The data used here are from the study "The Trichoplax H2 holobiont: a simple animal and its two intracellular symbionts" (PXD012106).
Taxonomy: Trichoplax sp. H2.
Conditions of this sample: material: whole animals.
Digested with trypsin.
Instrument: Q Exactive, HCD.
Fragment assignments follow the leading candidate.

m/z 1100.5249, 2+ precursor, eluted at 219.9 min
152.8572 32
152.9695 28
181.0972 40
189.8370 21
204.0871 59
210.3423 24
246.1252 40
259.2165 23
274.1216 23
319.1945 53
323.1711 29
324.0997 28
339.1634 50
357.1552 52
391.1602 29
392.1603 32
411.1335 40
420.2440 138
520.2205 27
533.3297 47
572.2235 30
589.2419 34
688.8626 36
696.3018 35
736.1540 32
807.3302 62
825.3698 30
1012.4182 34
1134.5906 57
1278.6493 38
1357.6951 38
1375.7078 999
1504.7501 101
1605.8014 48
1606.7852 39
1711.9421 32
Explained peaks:
246.1252 int. C(+57.02)L-CO
274.1216 int. C(+57.02)L
319.1945 y3
324.0997 int. YC(+57.02)
411.1335 int. SYC(+57.02)
420.2440 y4
533.3297 y5
696.3018 b6
807.3302 b7-H2O
1134.5906 y12
1278.6493 y14
1357.6951 y15-H2O
1375.7078 y15
1504.7501 y16
1605.8014 y17
Assignment: ASYC(+57.02)LTEPGSGSDAASLITTAK (0.90)
Chemical formula: C92H150N24O36S
Calculated mass: 2199.0365 Da
Mass error: -0.6 ppm
Cleavages seen: 8 of 21
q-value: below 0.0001
Protein match: Isobutyryl-CoA dehydrogenase, mitochondrial (TRIADDRAFT_33057, B3SC38)
Observed mass: 2199.035 Da